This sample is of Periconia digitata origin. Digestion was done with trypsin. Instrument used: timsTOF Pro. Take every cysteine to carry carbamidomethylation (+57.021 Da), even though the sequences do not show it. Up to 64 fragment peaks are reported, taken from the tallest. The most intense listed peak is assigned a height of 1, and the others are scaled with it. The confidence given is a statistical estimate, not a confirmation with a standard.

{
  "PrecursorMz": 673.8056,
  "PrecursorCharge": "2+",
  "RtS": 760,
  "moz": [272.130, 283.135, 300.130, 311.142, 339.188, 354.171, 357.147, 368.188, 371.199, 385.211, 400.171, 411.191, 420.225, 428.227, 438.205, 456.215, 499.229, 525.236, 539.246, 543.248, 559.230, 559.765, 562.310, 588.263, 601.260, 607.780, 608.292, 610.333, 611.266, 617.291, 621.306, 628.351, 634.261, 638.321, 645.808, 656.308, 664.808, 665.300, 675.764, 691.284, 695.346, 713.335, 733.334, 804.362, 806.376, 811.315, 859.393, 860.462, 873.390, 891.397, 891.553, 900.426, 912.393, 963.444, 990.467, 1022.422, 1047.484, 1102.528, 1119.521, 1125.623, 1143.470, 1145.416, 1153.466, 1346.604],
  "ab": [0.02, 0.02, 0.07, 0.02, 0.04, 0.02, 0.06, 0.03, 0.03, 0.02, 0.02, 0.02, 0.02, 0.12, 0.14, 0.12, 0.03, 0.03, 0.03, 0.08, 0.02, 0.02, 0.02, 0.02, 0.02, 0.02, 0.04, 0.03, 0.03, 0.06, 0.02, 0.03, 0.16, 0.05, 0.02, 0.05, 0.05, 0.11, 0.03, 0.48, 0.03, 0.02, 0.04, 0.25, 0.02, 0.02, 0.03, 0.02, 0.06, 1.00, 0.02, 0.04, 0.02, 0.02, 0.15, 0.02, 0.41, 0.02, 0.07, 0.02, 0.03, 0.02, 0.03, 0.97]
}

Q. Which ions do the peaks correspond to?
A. a5 (272.130), b5 (300.130), b6 (357.147), b7-H2O (438.205), b7 (456.215), b8-H2O (525.236), b8 (543.248), y5-H2O (559.230), y12^2 (559.765), y14-H2O^2 (607.780), y6 (634.261), b9-H2O (638.321), p-H2O^2 (664.808), p-NH3^2 (665.300), y7 (691.284), b10-H2O (695.346), y8 (804.362), y9-H2O (873.390), y9 (891.397), y10 (990.467), y11 (1047.484), b14 (1143.470), p (1346.604)

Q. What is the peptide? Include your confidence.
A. GGGGAGVSLGGEDEGK
Posterior probability: 99%

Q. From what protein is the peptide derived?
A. HIG1 domain-containing protein (PDIGIT_LOCUS9246, A0A9W4XLA4), residues 138 to 153.

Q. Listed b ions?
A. b5, b6, b7, b8 and b14.

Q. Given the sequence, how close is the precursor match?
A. Against the calculated m/z of 673.8128, the error is -10.6 ppm.